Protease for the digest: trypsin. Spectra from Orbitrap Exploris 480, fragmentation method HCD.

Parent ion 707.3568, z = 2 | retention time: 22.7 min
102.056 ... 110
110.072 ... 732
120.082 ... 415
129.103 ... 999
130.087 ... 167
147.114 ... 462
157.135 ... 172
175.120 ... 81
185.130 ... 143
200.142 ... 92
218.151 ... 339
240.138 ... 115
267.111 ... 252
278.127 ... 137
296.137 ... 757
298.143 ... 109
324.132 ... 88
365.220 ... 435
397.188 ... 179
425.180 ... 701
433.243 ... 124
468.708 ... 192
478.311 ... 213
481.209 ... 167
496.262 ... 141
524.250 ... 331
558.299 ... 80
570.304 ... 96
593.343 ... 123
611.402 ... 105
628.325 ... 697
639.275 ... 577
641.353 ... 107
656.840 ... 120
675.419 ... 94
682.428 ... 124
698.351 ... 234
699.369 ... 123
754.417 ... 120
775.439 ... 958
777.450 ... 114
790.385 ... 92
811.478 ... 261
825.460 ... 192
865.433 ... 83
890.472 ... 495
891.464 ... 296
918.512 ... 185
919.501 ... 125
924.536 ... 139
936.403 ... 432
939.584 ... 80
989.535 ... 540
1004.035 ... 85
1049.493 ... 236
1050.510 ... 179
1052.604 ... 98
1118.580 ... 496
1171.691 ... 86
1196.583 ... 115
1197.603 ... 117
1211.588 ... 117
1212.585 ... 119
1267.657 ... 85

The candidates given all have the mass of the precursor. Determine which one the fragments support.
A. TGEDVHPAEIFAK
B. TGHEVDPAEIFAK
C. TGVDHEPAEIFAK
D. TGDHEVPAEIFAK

Answer: B

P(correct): 99%
Fragment assignments: 129.103 = y1-H2O; 775.439 = y7; 296.137 = b3; 110.072 = imm H; 425.180 = b4; 628.325 = y11^2; 639.275 = b6; 989.535 = y9; 1118.580 = y10; 890.472 = y8; 147.114 = y1; 365.220 = y3; 936.403 = b9; 120.082 = imm F; 218.151 = y2; 524.250 = b5; 267.111 = int(HE); 1049.493 = b10; 698.351 = precursor-H2O^2; 468.708 = b9^2; 397.188 = a4; 481.209 = int(HEVD); 130.087 = y1-NH3; 278.127 = b3-H2O; 656.840 = y12^2; 102.056 = imm E; 298.143 = int(PAE); 200.142 = y2-H2O; 324.132 = int(GHE); 558.299 = int(PAEIF)